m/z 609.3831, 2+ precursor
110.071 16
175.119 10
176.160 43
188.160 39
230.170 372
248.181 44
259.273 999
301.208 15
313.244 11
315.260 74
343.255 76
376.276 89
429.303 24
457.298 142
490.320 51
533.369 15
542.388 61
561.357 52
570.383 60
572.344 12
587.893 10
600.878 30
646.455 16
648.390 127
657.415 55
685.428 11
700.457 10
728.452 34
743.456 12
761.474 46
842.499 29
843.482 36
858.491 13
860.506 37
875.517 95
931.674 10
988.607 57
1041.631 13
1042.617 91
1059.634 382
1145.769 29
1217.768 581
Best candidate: (tmt)-LNISANK(tmt), 99%
Mods: a TMT 6/10/11-plex tag on the N-terminus and a TMT 6/10/11-plex tag on K7; Calculated mass: 1216.7545 Da; Error: -2.4 ppm; Intensity explained: 52%; Species: Bacillus subtilis
Peak labels:
* 230.17 = cleaved tag
* 315.26 = a1
* 343.26 = b1
* 376.28 = y1
* 429.30 = a2
* 457.30 = b2
* 490.32 = y2
* 542.39 = a3
* 561.36 = y3
* 570.38 = b3
* 600.88 = precursor-NH3(2+)
* 648.39 = y4
* 657.42 = b4
* 700.46 = a5
* 728.45 = b5
* 743.46 = y5-H2O
* 761.47 = y5
* 842.50 = b6
* 858.49 = y6-NH3
* 875.52 = y6
* 1217.77 = precursor

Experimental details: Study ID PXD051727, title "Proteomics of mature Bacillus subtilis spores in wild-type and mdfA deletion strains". Sample organism: Bacillus subtilis PY79. For digestion, trypsin was used. The mass spectrometer was Orbitrap Fusion.